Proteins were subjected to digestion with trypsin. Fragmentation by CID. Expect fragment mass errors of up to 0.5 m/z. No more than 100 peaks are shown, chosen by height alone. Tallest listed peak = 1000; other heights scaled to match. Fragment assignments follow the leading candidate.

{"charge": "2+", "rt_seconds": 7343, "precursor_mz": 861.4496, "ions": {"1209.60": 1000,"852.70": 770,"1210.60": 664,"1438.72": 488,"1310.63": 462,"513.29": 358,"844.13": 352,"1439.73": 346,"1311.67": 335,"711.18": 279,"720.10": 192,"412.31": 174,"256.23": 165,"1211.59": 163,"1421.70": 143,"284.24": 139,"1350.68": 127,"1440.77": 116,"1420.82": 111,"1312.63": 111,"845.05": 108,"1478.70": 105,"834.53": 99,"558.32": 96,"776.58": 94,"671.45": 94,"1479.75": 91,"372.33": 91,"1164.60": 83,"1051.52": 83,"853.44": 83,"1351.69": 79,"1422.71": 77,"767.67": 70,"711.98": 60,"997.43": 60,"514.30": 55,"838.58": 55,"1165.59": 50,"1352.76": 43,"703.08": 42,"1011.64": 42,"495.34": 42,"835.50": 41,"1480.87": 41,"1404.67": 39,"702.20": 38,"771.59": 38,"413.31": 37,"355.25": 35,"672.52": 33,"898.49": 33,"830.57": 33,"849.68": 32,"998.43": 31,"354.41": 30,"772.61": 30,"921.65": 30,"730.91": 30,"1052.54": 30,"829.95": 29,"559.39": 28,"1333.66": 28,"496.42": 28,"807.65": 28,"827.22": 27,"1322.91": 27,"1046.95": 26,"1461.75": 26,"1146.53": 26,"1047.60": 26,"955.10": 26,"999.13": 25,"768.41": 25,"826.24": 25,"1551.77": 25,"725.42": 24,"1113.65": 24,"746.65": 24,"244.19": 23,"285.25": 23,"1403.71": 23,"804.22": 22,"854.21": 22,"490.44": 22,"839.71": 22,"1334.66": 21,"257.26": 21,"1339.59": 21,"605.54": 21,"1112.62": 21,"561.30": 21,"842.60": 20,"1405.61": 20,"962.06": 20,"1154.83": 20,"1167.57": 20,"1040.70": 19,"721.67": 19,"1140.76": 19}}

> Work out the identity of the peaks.
244.19: y2+ +PK, 372.33: y3+ +Q, 558.32: y4+ +W, 671.45: y5+ +L, 834.53: y6+ +Y, 997.43: y7+ +Y, 1112.62: y8+ +D, 1209.60: y9+ +P, 1310.63: y10+ +T, 1438.72: y11+ +Q, 720.10: y11++, 1551.77: y12+ +L, 776.58: y12++, 284.24: b2+ +[Carbamidomethyl]-IL, 412.31: b3+ +Q, 513.29: b4+ +T, 725.42: b6+ +PD, 1051.52: b8+ +YY, 1164.60: b9+ +L, 1350.68: b10+ +W, 1478.70: b11+ +Q, 355.25: y3-NH3+, 1421.70: y11-NH3+, 495.34: b4-H2O+, 1146.53: b9-H2O+, 1333.66: b10-NH3+, 1461.75: b11-NH3+, 256.23: a2+, 852.70: p-H2O++, 413.31: b3+ iso1, 514.30: b4+ iso1, 559.39: y4+ iso1, 672.52: y5+ iso1, 835.50: y6+ iso1, 998.43: y7+ iso1, 1052.54: b8+ iso1, 1165.59: b9+ iso1, 1210.60: y9+ iso1, 1311.67: y10+ iso1, 1334.66: b10-NH3+ iso1, 1351.69: b10+ iso1, 1422.71: y11-NH3+ iso1, 1439.73: y11+ iso1, 1479.75: b11+ iso1

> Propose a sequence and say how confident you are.
[Carbamidomethyl]-ILQTPDYYLWQPK
How sure: 0.85
Lower-ranked matches: another sequence or form (0.15)

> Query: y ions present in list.
y2, y3, y4, y5, y6, y7, y8, y9, y10, y11 and y12.

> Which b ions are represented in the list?
b2, b3, b4, b6, b8, b9, b10 and b11.

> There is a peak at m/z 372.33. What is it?
What appears at m/z 372.33 is y3+, namely the last 3 residues (QPK), charge 1+.